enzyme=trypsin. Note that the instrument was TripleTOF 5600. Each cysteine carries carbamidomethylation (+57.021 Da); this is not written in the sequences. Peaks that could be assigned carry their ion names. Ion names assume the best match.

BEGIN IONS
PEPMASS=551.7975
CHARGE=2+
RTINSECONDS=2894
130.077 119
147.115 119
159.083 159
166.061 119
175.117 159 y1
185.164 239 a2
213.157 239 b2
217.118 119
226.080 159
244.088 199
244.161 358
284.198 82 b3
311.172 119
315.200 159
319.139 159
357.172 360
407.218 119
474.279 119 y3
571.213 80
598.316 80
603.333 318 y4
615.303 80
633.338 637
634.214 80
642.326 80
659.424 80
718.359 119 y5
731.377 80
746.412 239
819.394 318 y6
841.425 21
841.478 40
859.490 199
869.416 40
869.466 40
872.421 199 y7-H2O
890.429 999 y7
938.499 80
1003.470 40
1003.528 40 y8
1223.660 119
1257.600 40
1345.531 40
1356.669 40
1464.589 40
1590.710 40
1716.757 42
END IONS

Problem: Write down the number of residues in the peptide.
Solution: 9 residues.

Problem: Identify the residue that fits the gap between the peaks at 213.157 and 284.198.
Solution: Gap of 71.041 observed, consistent with residue mass 71.037 for alanine (A).

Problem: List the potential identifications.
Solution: VLATDEWLR (confidence 99%)

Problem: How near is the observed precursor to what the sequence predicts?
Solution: A theoretical m/z of 551.7982 puts the error at -1.3 ppm.

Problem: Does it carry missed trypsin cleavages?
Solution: No, none.

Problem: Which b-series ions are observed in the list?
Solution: b2 and b3.

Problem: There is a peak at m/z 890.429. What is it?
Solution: Ion: y7. m/z: 890.429. Corresponds to the last 7 residues (ATDEWLR), charge 1+.